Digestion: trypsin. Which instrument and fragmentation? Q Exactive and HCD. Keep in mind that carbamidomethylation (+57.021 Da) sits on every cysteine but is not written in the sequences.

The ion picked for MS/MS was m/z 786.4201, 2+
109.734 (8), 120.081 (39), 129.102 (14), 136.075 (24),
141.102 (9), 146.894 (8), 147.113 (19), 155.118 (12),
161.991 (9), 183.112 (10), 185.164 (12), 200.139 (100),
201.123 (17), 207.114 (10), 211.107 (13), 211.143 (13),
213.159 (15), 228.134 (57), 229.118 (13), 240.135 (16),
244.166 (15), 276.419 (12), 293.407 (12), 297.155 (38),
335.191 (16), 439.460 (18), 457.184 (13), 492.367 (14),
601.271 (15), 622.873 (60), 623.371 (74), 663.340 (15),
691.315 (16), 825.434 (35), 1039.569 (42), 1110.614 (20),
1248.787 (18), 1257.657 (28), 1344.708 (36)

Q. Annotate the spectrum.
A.
mz,ion
147.11,y1
335.19,y3
825.43,y7
1039.57,y9
1110.61,y10
1257.66,y11
1344.71,y12
228.13,b2
129.10,y1-H2O
211.11,b2-NH3
297.16,b3-H2O
200.14,a2
183.11,int LS-H2O
185.16,int VL-CO
201.12,int LS
213.16,int VL
120.08,F immonium
136.08,Y immonium

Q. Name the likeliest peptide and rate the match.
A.
1. NLSFATIYDVLSTK (very high, 99%)

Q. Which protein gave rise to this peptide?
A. Acid ceramidase (Asah1, Q9WV54), residues 347 to 360.

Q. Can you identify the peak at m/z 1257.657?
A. The ion at m/z 1257.657 is y11, corresponding to the last 11 residues (FATIYDVLSTK), charge 1+.